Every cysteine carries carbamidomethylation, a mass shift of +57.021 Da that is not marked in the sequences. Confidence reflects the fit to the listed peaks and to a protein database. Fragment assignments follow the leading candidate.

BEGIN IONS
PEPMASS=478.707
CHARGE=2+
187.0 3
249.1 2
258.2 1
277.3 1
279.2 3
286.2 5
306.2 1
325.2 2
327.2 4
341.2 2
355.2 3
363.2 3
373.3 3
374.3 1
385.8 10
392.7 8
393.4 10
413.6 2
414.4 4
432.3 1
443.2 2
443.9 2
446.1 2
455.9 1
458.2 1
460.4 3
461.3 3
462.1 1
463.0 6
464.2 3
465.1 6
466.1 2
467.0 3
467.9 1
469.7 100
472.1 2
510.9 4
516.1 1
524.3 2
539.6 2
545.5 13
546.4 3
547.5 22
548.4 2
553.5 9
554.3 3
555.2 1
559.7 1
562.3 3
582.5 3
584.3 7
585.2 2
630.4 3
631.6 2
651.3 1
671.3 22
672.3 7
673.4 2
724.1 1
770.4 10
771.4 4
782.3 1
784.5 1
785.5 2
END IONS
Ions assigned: 584.3 is y4 | 671.3 is y5 +S | 770.4 is y6 +V | 385.8 is y6^2 | 187.0 is b2 +AD | 286.2 is b3 +V | 373.3 is b4 +S | 355.2 is b4-18 | 469.7 is p-18^2 | 585.2 is y4 13C | 672.3 is y5 13C | 771.4 is y6 13C
Suggested sequence: ADVSDYMR
ID confidence: firm, 99%
Other contenders: none close
PTMs: none | Elemental formula: C39H61N11O15S | Explained intensity: 51% | Backbone bonds with an ion: 3 of 7 | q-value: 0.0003 | Protein: PUA domain-containing protein (CHLRE_16g649400v5, A0A2K3CSS2) | Organism: Chlamydomonas reinhardtii | Measured neutral mass: 955.399 Da

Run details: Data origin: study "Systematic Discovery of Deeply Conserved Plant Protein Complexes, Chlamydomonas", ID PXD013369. Sample from Chlamydomonas reinhardtii. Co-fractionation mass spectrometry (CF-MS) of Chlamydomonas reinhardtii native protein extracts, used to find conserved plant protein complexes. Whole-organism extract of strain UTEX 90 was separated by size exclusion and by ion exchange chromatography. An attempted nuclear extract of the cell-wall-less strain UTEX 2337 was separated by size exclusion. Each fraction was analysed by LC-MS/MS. Recorded for this sample: run type: fraction series; strain: UTEX 2337 (cell wall-less); material: whole cells; extract: nuclear extract (CelLytic PN kit); method: size exclusion fractionation (BioSep-SEC-s4000), Orbitrap Fusion; fraction: 34. Proteolysis was carried out with trypsin. The fragment scans are low resolution (about ±0.5 m/z).